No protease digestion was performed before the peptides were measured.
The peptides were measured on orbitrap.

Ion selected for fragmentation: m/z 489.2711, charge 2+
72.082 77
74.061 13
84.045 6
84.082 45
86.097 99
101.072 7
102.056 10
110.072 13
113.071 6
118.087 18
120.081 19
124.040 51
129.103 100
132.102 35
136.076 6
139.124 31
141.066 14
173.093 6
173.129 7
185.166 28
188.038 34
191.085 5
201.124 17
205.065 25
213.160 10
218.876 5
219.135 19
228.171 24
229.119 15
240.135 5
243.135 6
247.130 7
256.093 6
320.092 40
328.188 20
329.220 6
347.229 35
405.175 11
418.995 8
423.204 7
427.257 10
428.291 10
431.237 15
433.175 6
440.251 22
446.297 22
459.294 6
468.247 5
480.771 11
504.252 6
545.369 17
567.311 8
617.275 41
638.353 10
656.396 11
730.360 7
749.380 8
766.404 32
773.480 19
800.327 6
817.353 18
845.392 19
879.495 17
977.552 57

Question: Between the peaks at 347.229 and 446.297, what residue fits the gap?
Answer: Spacing 99.068 -> valine (V), residue mass 99.068.

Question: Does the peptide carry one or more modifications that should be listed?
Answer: Yes (oxidation on M2).

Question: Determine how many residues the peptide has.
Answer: The peptide is 9 residues long.

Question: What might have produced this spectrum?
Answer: GM[+15.9949]DLVVKTV
Probability: 0.99
Other contenders: n/a

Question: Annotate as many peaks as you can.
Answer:
* 118.087 = y1
* 219.135 = y2
* 347.229 = y3
* 446.297 = y4
* 545.369 = y5
* 773.480 = y7
* 205.065 = b2
* 320.092 = b3
* 433.175 = b4
* 201.124 = y2-H2O
* 329.220 = y3-H2O
* 428.291 = y4-H2O
* 141.066 = b2-CH4SO
* 256.093 = b3-CH4SO
* 468.247 = b5-CH4SO
* 567.311 = b6-CH4SO
* 328.188 = internal DLV
* 427.257 = internal DLVV
* 72.082 = immonium V
* 74.061 = immonium T
* 84.082 = immonium K-NH3
* 86.097 = immonium L/I

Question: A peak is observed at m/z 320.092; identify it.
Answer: The annotation at m/z 320.092 is b3, which stands for the first 3 residues (GMD), charge 1+.

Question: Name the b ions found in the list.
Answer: b2, b3 and b4.